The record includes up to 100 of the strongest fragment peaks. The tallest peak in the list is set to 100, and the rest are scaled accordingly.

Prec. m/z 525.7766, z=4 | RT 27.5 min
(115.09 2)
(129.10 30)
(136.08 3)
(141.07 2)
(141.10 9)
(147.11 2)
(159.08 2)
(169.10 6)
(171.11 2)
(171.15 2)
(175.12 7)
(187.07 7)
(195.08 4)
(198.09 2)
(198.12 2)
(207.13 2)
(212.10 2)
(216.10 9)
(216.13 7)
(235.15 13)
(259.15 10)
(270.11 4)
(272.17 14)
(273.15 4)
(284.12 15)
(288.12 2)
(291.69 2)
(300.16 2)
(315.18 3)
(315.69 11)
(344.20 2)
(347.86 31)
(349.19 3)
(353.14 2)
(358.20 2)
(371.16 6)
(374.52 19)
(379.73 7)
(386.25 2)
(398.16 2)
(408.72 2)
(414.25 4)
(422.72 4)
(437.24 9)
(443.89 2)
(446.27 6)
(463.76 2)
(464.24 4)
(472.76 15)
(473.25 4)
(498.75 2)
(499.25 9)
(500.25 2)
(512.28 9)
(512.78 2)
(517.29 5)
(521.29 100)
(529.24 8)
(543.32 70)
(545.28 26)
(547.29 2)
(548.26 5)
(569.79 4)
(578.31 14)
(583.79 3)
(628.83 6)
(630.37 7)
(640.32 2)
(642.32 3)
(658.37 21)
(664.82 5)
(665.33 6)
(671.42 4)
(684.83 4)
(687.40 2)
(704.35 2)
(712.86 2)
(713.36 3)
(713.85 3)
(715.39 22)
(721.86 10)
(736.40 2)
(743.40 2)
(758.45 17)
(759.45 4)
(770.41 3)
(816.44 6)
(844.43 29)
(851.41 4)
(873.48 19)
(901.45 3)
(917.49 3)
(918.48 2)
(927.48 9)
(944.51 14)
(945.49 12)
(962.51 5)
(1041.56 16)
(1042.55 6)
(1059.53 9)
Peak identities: 175.12 y1 +R | 446.27 y4 +GTI | 543.32 y5 +P | 272.17 y5(2+) | 671.42 y6 +K | 758.45 y7 +S | 379.73 y7(2+) | 873.48 y8 +D | 437.24 y8(2+) | 944.51 y9 +A | 472.76 y9(2+) | 1041.56 y10 +P | 521.29 y10(2+) | 347.86 y10(3+) | 578.31 y11(2+) +N | 628.83 y12(2+) +T | 721.86 y14(2+) +GE | 159.08 b2 +TG | 315.18 b3 +R | 414.25 b4 +V | 545.28 b5 +M | 273.15 b5(2+) | 658.37 b6 +L | 715.39 b7 +G | 844.43 b8 +E | 422.72 b8(2+) | 945.49 b9 +T | 1059.53 b10 +N | 463.76 y9-H2O(2+) | 512.28 y10-H2O(2+) | 512.78 y10-NH3(2+) | 712.86 y14-H2O(2+) | 962.51 y18-H2O(2+) | 141.07 b2-H2O | 349.19 b7-H2O(2+) | 927.48 b9-H2O | 464.24 b9-H2O(2+) | 569.79 b11-H2O(2+) | 386.25 a4 | 517.29 a5 | 630.37 a6 | 687.40 a7 | 816.44 a8 | 917.49 a9 | 141.10 internal PA-CO | 169.10 internal PA | 171.11 internal LG | 187.07 internal GE | 198.09 internal TN-H2O | 198.12 internal SK-H2O | 212.10 internal NP | 216.10 internal TN | 216.13 internal SK | 270.11 internal GET-H2O | 284.12 internal PAD | 288.12 internal GET | 300.16 internal LGE | 371.16 internal PADS | 398.16 internal NPAD | 499.25 internal PADSK | 713.36 y14-H2O(2+) 13C
Ranked matches: {"TGRVMLGETNPADSKPGTIR": "99%"}
Modified residues: none
Elemental formula: C87H150N28O30S
Monoisotopic mass: 2099.0793 Da
Precursor mass error: -1.0 ppm
Matched intensity: 78%
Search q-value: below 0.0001
Precursor neutral mass: 2099.077 Da
Order not shown by the fragments: T1-G2, G17-I19

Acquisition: The study covers Homo sapiens and Mus musculus. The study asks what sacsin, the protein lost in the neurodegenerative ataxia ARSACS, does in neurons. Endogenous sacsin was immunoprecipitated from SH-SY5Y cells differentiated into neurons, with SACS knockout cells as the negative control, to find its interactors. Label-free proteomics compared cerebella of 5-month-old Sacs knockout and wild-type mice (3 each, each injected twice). Experimental condition: strain: C57BL/6; material: cerebellum; genotype: wild type; extract: whole tissue lysate (8 M urea); method: Orbitrap Exploris 480. Protein cleavage by trypsin. Fragmentation | HCD.